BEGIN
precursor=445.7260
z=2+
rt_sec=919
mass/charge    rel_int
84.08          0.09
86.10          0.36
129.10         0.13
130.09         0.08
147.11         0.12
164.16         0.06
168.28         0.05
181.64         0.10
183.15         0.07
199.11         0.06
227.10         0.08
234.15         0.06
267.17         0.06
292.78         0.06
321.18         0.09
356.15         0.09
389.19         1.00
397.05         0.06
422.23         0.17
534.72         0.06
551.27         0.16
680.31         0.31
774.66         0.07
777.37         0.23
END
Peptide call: LPEETSSK
Reliability: very strong
PTMs: none | Formula: C37H63N9O16 | Calculated mass: 889.4393 Da | Mass error: -2.1 ppm | Cleavages seen: 7 of 7 | Precursor neutral mass: 889.437 Da
Fragment annotation: {"y1": 147.11, "y2": 234.15, "y3": 321.18, "y4": 422.23, "y5": 551.27, "y6": 680.31, "y7": 777.37, "y7^2": 389.19, "y1-H2O": 129.10, "y1-NH3": 130.09, "a2": 183.15, "PE-CO internal": 199.11, "PE internal": 227.10, "PEE internal": 356.15, "Imm-K-NH3": 84.08, "Imm-L/I": 86.10}

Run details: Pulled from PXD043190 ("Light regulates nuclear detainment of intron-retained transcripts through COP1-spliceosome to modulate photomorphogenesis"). The sample derives from Arabidopsis thaliana. The sample: genotype: DCS3 overexpression (HA tag); treatment: immunoprecipitation bait DCS3 (HA tag). Enzyme: trypsin. The mass spectrometer used was Orbitrap Fusion, with HCD as the fragmentation method.